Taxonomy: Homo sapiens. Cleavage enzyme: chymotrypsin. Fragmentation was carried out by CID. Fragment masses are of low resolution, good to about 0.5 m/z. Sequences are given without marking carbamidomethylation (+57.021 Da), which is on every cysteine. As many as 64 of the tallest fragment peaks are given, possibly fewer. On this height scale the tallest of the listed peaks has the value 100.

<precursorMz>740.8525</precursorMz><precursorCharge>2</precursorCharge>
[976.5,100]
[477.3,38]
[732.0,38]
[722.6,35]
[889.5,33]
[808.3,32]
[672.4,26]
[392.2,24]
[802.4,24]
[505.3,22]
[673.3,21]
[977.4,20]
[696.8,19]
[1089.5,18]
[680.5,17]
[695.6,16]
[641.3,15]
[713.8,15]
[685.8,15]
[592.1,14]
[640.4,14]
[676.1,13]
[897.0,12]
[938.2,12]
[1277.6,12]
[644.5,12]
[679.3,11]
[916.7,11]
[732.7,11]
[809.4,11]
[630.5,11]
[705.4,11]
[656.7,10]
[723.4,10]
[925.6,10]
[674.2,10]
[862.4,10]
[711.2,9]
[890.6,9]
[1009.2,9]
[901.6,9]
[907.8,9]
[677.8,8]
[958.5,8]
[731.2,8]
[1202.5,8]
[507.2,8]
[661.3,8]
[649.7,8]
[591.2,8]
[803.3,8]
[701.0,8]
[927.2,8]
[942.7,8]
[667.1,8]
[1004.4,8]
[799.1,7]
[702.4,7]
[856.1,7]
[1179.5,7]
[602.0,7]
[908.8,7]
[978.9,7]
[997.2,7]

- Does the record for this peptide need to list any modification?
  No modification to report.

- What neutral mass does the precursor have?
  1479.690 Da, calculated as (m/z − 1.00728) × 2.

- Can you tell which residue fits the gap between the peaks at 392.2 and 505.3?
  The gap amounts to 113.1; the matching residue is leucine or isoleucine (L/I) at residue mass 113.1.

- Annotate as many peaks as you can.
  976.5 = y9, 477.3 = y4, 732.0 = p-H2O^2, 889.5 = y8, 392.2 = b3, 802.4 = y7, 505.3 = b4, 977.4 = y9+i, 1089.5 = y10, 679.3 = b6, 705.4 = y6, 890.6 = y8+i, 958.5 = y9-H2O, 1202.5 = y11, 661.3 = b6-H2O, 803.3 = y7+i, 1004.4 = b9, 602.0 = y11^2

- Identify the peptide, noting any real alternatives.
  YDLISSPDIHGTY
Match confidence: 99%
Lower-ranked matches: nothing close

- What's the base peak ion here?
  Ion: y9. m/z: 976.5. Corresponds to the last 9 residues (SSPDIHGTY), charge 1+.

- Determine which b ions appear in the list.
  b3, b4, b6 and b9.

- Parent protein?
  Pigment epithelium-derived factor (SERPINF1, P36955), residues 110 to 122.

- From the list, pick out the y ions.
  y4, y6, y7, y8, y9, y10 and y11.